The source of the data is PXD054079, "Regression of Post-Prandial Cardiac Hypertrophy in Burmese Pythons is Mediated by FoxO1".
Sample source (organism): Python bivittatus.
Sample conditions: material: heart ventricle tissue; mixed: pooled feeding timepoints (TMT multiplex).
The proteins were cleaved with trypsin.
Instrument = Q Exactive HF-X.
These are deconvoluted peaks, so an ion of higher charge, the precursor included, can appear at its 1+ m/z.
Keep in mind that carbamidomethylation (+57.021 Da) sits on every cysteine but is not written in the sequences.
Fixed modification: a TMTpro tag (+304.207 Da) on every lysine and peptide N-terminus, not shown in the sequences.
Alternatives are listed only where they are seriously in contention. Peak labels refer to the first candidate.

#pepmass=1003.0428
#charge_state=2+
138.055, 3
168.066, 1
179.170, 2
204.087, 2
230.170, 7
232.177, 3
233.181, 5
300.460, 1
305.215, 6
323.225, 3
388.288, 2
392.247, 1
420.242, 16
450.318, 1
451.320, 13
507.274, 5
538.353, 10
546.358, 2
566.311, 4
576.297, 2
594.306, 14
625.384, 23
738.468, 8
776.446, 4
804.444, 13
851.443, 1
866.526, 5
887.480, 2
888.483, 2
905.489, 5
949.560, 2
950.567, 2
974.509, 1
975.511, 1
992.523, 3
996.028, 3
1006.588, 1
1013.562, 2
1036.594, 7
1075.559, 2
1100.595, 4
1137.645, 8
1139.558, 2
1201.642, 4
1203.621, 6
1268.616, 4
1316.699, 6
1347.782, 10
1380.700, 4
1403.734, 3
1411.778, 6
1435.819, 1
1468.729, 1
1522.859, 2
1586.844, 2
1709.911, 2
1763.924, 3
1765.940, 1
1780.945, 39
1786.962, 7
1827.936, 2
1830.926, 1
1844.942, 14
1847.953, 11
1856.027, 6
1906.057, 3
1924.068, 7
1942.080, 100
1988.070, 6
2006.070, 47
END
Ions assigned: y1+ = 451.320, y2+ = 538.353, y3+ = 625.384, y4+ = 738.468, y5+ = 866.526, y6+ = 1013.562, y7+ = 1100.595, y8+ = 1201.642, y10+ = 1411.778, b1+ = 420.242, b2+ = 507.274, b3+ = 594.306, b5+ = 804.444, b6+ = 905.489, b7+ = 992.523, b8+ = 1139.558, b10+ = 1380.700, y6-CH4SO+ = 949.560, y7-CH4SO+ = 1036.594, y8-CH4SO+ = 1137.645, y10-CH4SO+ = 1347.782, b3-H2O+ = 576.297, b6-H2O+ = 887.480, b7-H2O+ = 974.509, b8-CH4SO+ = 1075.559, b9-CH4SO+ = 1203.621, b10-CH4SO+ = 1316.699, b11-CH4SO+ = 1403.734, a1+ = 392.247, a3+ = 566.311, a5+ = 776.446, tag ion = 305.215, y6-CH4SO+ isotope = 950.567, b7-H2O+ isotope = 975.511
Sequence: DSSPITSM(ox)QISSK, 99%
Chemical formula: C72[13C]14H147N17[15N]4O30S
Theoretical neutral mass: 2004.0695 Da
Precursor mass error: +0.8 ppm
Matched intensity: 40%
Backbone bonds with an ion: 11 of 12
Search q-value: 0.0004
Precursor neutral mass: 2004.071 Da
Order taken from the database: P4-I5